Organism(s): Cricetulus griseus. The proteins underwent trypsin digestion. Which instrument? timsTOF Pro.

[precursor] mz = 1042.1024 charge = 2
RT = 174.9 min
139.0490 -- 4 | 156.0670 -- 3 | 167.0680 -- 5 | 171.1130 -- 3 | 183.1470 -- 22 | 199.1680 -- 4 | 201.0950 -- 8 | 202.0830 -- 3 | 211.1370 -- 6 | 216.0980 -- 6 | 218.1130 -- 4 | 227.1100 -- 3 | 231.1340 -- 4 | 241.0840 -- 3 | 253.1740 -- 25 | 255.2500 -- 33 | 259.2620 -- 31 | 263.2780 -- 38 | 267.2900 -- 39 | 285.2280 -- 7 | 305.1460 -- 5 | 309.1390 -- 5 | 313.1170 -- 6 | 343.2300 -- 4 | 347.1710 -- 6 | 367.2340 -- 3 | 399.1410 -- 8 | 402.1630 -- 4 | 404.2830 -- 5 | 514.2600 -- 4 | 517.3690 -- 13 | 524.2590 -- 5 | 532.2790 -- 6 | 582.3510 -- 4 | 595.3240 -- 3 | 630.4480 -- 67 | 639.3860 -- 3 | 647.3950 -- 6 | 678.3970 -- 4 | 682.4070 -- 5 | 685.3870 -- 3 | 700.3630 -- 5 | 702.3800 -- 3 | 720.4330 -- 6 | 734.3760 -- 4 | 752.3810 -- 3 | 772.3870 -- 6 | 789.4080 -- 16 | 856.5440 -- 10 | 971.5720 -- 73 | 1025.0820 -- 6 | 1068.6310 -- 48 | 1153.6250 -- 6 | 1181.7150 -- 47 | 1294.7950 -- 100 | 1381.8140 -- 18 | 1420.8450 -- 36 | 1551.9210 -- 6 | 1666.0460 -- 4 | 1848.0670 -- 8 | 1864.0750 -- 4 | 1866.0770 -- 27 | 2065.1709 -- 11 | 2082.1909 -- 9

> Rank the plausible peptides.
[TMTpro]-VLLPEDPLISGLLNSQA
Chance of being right: 99%

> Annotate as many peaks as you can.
{"internal-GL": 171.1130, "internal-NS": 202.0830, "internal-SQ": 216.0980, "y2": 218.1130, "y3": 305.1460, "y4-NH3": 402.1630, "b1": 404.2830, "y5-H2O": 514.2600, "b2": 517.3690, "y5": 532.2790, "b3": 630.4480, "y7": 702.3800, "y8-NH3": 772.3870, "y8": 789.4080, "b5": 856.5440, "b6": 971.5720, "b7": 1068.6310, "b8": 1181.7150, "b9": 1294.7950, "b10": 1381.8140, "b11-H2O": 1420.8450, "b12": 1551.9210, "b15-H2O": 1848.0670, "b15": 1866.0770}